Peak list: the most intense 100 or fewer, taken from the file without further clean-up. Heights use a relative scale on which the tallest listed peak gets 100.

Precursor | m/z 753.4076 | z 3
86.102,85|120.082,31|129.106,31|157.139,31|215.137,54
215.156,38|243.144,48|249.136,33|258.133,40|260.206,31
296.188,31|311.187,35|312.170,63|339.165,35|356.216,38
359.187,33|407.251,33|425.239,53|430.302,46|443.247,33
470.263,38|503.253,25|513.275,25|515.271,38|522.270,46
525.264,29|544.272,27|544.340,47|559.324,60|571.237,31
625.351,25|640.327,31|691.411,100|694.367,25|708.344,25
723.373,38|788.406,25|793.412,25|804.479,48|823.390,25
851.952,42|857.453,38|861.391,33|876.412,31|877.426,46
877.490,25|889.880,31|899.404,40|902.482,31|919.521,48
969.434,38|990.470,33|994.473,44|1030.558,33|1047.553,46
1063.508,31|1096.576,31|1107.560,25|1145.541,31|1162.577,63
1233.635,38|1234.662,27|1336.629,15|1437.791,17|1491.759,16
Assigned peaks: 430.302 y4; 544.340 y5; 691.411 y6; 919.521 y8; 1233.635 y11; 851.952 y16++; 356.216 b3; 443.247 b4; 1030.558 y9-NH3; 425.239 b4-H2O; 215.137 a2; 120.082 F immonium
Assignment: ELLSLPATSLADQDIFNAVIK
Probability correct: 90%
Modified residues: none
Elemental formula: C102H168N24O33
Calculated mass: 2257.2206 Da
Protein match: Xylosyl- and glucuronyltransferase LARGE2 (LARGE2, Q8N3Y3)
Position in protein: 282-302
Neutral mass: 2257.201 Da
Stretches of unproven order: E1-L3, P6-L10, A11-Q13, D14-I15, A18-K21

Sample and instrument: The sample material stems from Homo sapiens. Sample conditions: strain: 201B7 induced pluripotent stem cell line (passage 32); material: cell lysate tryptic digest. Proteins were subjected to digestion with trypsin. The instrument was TripleTOF 5600.